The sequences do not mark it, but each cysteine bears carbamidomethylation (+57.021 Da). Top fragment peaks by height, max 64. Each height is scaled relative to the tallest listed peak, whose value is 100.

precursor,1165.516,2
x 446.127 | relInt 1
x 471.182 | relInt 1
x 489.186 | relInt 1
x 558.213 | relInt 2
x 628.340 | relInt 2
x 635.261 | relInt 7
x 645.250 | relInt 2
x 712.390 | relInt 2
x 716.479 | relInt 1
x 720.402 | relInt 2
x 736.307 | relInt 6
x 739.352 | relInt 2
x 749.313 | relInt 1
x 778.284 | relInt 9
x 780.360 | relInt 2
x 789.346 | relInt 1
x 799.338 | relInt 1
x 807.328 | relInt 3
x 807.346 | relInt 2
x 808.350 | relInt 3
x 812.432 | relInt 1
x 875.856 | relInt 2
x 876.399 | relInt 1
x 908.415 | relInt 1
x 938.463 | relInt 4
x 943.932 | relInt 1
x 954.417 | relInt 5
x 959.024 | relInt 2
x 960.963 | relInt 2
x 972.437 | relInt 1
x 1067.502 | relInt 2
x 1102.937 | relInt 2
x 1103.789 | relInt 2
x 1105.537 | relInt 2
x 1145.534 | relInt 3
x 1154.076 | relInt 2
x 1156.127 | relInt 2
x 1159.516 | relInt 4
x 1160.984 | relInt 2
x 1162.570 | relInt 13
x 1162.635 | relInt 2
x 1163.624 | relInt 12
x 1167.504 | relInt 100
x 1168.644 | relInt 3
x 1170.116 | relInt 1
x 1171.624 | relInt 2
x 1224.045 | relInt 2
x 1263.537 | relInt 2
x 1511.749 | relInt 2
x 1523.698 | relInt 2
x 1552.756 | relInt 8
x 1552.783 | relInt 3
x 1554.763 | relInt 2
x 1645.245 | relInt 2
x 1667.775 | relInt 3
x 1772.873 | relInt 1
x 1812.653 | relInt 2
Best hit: SNDATSSDPSTSLLFATSDEER - probable
PTMs: none
Calculated mass: 2329.0194 Da
Share of listed intensity explained: 27%
Backbone bonds with an ion: 8 of 21
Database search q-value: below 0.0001
Residues the ladder does not order: S1-T5, P9-L13, S18-R22
Matched peaks: b(5)-H2O 471.182, b(5) 489.186, b(6)-H2O 558.213, y(5) 635.261, b(7)-H2O 645.250, y(6) 736.307, b(8) 778.284, y(7)-H2O 789.346, y(7) 807.346, y(8) 954.417, y(9) 1067.502, y(10)-H2O 1162.570, b(13) 1263.537, b(15) 1523.698, y(14) 1552.756, y(15) 1667.775

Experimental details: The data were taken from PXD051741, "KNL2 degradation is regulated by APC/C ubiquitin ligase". Source organism: Arabidopsis thaliana. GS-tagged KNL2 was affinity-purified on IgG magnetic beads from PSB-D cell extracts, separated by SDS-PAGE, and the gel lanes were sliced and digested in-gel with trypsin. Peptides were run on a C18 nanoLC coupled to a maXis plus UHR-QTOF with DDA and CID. Sample details: extract: IgG bead affinity purification, in-gel tryptic digest. The proteins underwent trypsin digestion. Instrument used: maXis.